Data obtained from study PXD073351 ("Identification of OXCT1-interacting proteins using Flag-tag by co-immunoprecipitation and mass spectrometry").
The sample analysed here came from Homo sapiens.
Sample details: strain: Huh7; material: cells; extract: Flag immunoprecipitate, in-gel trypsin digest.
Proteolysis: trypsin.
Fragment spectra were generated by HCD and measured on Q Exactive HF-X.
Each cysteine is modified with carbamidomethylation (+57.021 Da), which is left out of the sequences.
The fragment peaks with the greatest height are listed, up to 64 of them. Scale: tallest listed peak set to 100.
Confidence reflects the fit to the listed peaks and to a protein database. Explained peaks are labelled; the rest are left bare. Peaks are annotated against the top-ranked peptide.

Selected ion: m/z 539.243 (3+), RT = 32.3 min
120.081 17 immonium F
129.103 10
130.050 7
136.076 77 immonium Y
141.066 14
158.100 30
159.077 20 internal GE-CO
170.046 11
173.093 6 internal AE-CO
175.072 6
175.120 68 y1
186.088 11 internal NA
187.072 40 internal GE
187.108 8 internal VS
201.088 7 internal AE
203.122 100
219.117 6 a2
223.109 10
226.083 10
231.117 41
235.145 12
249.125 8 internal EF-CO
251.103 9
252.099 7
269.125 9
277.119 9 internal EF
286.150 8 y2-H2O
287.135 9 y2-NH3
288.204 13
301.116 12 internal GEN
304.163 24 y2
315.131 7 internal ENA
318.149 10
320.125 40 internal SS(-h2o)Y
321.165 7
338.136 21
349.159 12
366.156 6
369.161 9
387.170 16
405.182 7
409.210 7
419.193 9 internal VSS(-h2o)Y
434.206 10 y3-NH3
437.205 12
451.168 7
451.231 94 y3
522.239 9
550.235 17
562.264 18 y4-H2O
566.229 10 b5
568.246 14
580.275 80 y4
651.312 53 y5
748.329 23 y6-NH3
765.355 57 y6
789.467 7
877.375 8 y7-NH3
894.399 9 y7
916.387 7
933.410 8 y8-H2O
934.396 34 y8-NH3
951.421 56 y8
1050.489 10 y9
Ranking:
#1 M(ox)VSS(-h2o)YVGENAEFER (45%)
#2 M(ox)VS(-h2o)SYVGENAEFER (45%)
Same sequence; the site is what is uncertain.
Taxon: Homo sapiens
Neutral mass: 1614.707 Da